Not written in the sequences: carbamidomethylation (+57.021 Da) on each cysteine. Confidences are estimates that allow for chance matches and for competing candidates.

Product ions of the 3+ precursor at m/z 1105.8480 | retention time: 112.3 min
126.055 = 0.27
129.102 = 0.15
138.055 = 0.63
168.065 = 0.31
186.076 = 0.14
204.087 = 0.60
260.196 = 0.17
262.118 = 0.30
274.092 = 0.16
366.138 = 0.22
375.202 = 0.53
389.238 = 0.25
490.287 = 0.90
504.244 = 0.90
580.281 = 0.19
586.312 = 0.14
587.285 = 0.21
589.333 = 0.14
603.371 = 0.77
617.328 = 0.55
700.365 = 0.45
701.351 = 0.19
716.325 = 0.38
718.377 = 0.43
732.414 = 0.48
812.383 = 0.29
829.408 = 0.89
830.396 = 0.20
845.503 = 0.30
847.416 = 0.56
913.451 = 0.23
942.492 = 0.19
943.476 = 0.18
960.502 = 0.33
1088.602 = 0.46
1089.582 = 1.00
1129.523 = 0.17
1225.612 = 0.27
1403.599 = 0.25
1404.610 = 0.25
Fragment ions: y4 580.281 | y7 913.451 | y9 1129.523 | b10 1225.612 | y11 1403.599 | y11 13C 1404.610
Putative peptide: LRPHFLSVCDPDFSQINCSEGYIQNYR, probability 60%

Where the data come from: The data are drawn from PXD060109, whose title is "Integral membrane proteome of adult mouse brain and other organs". This sample is of Mus musculus origin. Experimental condition: genotype: wild type; material: forebrain; extract: integral membrane fraction (carbonate-extracted); time: adult. Peptides were generated by digestion with trypsin.